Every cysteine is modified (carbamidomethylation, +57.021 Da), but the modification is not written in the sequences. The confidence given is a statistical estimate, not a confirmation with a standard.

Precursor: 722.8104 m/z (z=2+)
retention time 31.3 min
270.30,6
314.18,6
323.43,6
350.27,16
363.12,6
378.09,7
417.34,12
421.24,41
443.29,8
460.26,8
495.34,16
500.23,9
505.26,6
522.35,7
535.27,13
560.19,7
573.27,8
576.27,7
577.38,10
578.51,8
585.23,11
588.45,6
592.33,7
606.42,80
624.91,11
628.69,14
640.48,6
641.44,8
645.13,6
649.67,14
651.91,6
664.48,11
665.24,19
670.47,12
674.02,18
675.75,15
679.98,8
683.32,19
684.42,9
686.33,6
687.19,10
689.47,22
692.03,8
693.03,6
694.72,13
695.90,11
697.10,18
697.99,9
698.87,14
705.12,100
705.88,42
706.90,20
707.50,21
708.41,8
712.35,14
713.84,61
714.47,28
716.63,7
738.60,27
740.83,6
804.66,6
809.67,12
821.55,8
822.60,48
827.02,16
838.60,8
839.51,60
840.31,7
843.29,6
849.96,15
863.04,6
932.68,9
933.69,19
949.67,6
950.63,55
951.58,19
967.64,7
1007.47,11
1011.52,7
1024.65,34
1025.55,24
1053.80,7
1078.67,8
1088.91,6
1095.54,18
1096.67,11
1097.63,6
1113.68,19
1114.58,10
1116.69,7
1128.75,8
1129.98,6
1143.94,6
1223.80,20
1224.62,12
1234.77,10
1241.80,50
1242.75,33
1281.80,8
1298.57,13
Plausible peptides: {"YWAGQTDQYQGQ": "99%"}
Modified residues: none
Monoisotopic mass: 1443.6055 Da
Precursor mass error: +0.5 ppm
Bonds covered: 10 of 11
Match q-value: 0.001
Protein match: Carboxylic ester hydrolase (ACA1_183640, L8H9L6)
Location: 128-139
Ions assigned: 350.27 -> b2, 421.24 -> b3, 495.34 -> y4, 588.45 -> b5-H2O, 606.42 -> b5, 689.47 -> b6-H2O, 707.50 -> b6, 708.41 -> b6 iso1, 713.84 -> precursor-H2O++, 738.60 -> y6, 804.66 -> b7-H2O, 821.55 -> y7-H2O, 822.60 -> b7, 839.51 -> y7, 932.68 -> b8-H2O, 949.67 -> y8-H2O, 950.63 -> b8, 951.58 -> b8 iso1, 967.64 -> y8, 1024.65 -> y9, 1025.55 -> y9 iso1, 1078.67 -> y10-NH3, 1095.54 -> y10 or b9-H2O, 1113.68 -> b9, 1114.58 -> b9 iso1, 1223.80 -> b10-H2O, 1224.62 -> b10-H2O iso1, 1241.80 -> b10, 1242.75 -> b10 iso1, 1281.80 -> y11

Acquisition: Taxonomy: Acanthamoeba castellanii. Conditions of this sample: strain: ATCC 30010; material: extracellular vesicles from culture supernatant; medium: PYG medium (proteose peptone yeast extract glucose); extract: exosome-like vesicle protein, trypsin digest, desalted. Cleavage enzyme: trypsin. The spectra come from LTQ Orbitrap, and fragmentation was by CID. Expect fragment mass errors of up to 0.5 m/z.